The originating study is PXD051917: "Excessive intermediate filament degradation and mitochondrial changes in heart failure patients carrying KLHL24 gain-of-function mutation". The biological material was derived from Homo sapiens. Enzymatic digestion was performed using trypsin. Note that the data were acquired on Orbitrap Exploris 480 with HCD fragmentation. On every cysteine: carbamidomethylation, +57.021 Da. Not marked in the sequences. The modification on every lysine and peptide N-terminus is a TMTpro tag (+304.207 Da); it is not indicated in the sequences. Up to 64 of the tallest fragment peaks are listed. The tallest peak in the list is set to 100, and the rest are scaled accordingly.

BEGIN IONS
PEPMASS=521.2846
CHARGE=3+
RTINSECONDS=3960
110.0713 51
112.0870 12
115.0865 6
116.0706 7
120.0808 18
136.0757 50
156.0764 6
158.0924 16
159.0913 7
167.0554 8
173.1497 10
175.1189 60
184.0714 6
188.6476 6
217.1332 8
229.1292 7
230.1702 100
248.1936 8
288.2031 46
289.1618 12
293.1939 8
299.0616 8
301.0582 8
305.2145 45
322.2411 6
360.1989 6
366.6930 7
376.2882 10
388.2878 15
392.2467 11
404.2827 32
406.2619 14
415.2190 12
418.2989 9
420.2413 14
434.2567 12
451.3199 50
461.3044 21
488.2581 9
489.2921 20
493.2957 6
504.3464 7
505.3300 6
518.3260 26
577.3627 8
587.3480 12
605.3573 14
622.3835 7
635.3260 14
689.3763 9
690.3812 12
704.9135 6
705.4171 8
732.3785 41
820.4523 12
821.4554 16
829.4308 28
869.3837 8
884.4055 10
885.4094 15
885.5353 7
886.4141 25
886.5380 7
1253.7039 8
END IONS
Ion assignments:
| m/z | ion |
|---|---|
| 175.1189 | y_1 +R |
| 360.1989 | y_3 +GQ |
| 488.2581 | y_4 +Q |
| 635.3260 | y_5 +F |
| 732.3785 | y_6 +P |
| 366.6930 | y_6²⁺ |
| 829.4308 | y_7 +P |
| 415.2190 | y_7²⁺ |
| 404.2827 | b_1 +V |
| 461.3044 | b_2 +G |
| 518.3260 | b_3 +G |
| 605.3573 | b_4 +S |
| 158.0924 | y_1-NH3 |
| 587.3480 | b_4-H2O |
| 376.2882 | a_1 |
| 577.3627 | a_4 |
| 112.0870 | imm R-NH3 |
| 120.0808 | imm F |
| 305.2145 | whole tag |
Top hit: VGGSQPPFQGQR (99%)
Molecular formula: C62[13C]7H109N19[15N]2O20 | Calculated monoisotopic mass: 1560.8333 Da | Mass error: -0.9 ppm | Intensity explained: 36% | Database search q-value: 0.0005 | Protein: Death-inducer obliterator 1 (DIDO1, Q9BTC0) | Location: 1743-1754 | Organism: Homo sapiens | Observed mass: 1560.832 Da | Order not fixed by the main ion series: G10-Q11